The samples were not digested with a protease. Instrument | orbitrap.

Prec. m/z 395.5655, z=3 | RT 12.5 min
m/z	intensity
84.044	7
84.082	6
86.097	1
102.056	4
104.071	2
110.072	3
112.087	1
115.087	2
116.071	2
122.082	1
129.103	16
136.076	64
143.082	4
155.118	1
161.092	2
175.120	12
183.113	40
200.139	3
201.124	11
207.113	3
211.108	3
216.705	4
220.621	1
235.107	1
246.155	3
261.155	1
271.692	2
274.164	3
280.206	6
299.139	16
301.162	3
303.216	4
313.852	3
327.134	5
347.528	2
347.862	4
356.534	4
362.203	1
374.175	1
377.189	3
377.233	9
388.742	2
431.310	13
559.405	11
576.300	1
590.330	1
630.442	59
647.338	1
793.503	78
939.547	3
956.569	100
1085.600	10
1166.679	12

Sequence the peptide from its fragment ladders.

The 3+ precursor at m/z 395.5655 corresponds to a neutral mass of 1183.675 Da.

y ladder, read from the C-terminal end, beginning with water plus a proton (19.018):
y1 175.120: +156.102 = R
y2 303.216: +128.096 = K
y3 431.310: +128.094 = K
y4 559.405: +128.095 = K
y5 630.442: +71.037 = A
y6 793.503: +163.061 = Y
y7 956.569: +163.066 = Y
Going from the last y ion to the whole peptide (MH+): 228.11 = tentatively D + L/I, or E + V, or M + P, order unknown

Sequence with mass gaps: [228.11 Da]YYAKKKR.

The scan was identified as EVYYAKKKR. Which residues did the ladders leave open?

The gap of 228.11 is EV, calculated 228.111.
Its calculated mass is 1183.671 Da, and the precursor gives 1183.675.

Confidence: near certain
Fragment assignments: 84.04: imm. E-H2O | 84.08: imm. K-NH3 | 102.06: a1 | 112.09: imm. R-NH3 | 136.08: imm. Y | 175.12: y1 | 200.14: AK internal | 201.12: a2 | 207.11: YA-CO internal | 211.11: b2-H2O | 235.11: YA internal | 271.69: y4-NH3²⁺ | 280.21: y4²⁺ | 299.14: YY-CO internal | 303.22: y2 | 327.13: YY internal | 374.18: b3-H2O | 388.74: y6-NH3²⁺ | 431.31: y3 | 559.41: y4 | 630.44: y5 | 793.50: y6 | 939.55: y7-NH3 | 956.57: y7